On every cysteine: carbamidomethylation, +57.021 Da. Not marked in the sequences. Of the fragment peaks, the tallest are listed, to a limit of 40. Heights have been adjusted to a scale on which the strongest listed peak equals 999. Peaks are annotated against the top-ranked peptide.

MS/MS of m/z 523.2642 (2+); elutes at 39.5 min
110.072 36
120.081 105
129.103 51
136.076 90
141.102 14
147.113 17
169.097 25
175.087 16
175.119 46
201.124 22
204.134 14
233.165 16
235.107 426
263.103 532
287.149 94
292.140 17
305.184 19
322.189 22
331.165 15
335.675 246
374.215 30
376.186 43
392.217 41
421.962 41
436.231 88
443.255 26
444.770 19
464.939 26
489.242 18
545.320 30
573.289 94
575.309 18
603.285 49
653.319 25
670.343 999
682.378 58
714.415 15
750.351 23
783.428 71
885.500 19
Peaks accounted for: 670.343: y5, 263.103: b2, 235.107: a2, 335.675: y5++, 120.081: immonium F, 287.149: y4++, 573.289: y4, 436.231: y3, 783.428: y6, 175.119: y1, 376.186: b3, 392.217: y6++, 110.072: immonium H, 653.319: y5-NH3, 322.189: y2
Proposed peptides:
* N[Deamidated]FLPHNFR (0.99)
Modified residues: deamidation on N1
Chemical formula: C49H68N14O12
Calculated monoisotopic mass: 1044.5141 Da
Precursor error: -0.3 ppm
Explained intensity: 81%
From protein: Disintegrin and metalloproteinase domain-containing protein 2 (ADAM2, Q99965)
Position in protein: 64-71
Species: Homo sapiens
Measured neutral mass: 1044.514 Da
Residues whose order the peaks leave open: N1-F2

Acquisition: Biological source: Homo sapiens. The protease here was trypsin. Peptides were fragmented with HCD.